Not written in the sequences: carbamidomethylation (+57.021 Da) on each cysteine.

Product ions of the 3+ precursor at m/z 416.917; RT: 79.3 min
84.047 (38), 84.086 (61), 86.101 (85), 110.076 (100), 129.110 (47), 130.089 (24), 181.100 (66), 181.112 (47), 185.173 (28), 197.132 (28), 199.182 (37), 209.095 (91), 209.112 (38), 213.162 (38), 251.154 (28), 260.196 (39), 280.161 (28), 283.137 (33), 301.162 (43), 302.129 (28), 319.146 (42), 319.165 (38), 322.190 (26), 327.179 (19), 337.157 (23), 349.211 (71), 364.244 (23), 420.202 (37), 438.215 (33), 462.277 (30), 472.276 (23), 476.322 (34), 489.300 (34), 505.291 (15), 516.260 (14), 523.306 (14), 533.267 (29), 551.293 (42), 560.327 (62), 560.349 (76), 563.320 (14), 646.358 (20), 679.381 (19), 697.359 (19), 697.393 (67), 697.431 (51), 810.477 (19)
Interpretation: EPVLIHAQTLK
Certainty: secure, 99%
Competing matches: none in contention
Calculated monoisotopic mass: 1247.7238 Da | Cleavages seen: 7 of 10 | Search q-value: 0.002 | Species: Helicobacter pylori | Measured neutral mass: 1247.729 Da | Residues the ladder does not order: P2-V3, Q8-T9, L10-K11
Fragment ions: {"209.095": "b2-18", "260.196": "y2", "337.157": "internal HAQ", "462.277": "y8^2", "472.276": "y4-17", "489.300": "y4", "560.327": "y5", "560.349": "y10^2", "679.381": "y6-18", "697.393": "y6", "810.477": "y7"}

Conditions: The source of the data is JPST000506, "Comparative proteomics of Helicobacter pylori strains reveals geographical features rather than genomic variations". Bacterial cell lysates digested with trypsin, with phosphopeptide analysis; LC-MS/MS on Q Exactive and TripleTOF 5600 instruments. Recorded for this sample: organism: Helicobacter pylori. The protease here was trypsin.